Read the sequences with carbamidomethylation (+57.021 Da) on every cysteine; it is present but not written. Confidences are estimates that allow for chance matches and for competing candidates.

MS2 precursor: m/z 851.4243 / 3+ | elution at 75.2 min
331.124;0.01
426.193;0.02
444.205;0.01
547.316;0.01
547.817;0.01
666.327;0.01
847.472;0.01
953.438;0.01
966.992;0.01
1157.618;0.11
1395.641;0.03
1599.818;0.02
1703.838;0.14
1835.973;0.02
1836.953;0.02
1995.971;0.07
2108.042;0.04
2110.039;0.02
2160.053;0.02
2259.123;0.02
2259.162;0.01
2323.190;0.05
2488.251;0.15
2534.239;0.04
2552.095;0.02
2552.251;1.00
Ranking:
* DNTLICHVTGFHPPDITIQVM(+15.99)K	highly likely
Elemental formula: C112H178N30O34S2; Theoretical neutral mass: 2551.2563 Da; Mass error: -2.1 ppm; Bonds covered: 8 of 21; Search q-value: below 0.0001; From protein: Beta-2-microglobulin (LOC116042080, A0A8C9ZE69); Residues the ladder does not order: D1-N2, C6-V8, T9-H12, P13-Q19, M21-K22
What each peak is: 1157.618 -> y10+, 1599.818 -> y14+, 1995.971 -> y17+, 2323.190 -> y20+, 331.124 -> b3+, 444.205 -> b4+, 953.438 -> b8+, 1395.641 -> b12+, 2160.053 -> b19+, 2259.123 -> b20+, 426.193 -> b4-H2O+, 2552.251 -> p+

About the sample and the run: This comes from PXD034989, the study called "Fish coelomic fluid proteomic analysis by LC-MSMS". Proteins were proteolysed with trypsin. Analysis was carried out on timsTOF Pro.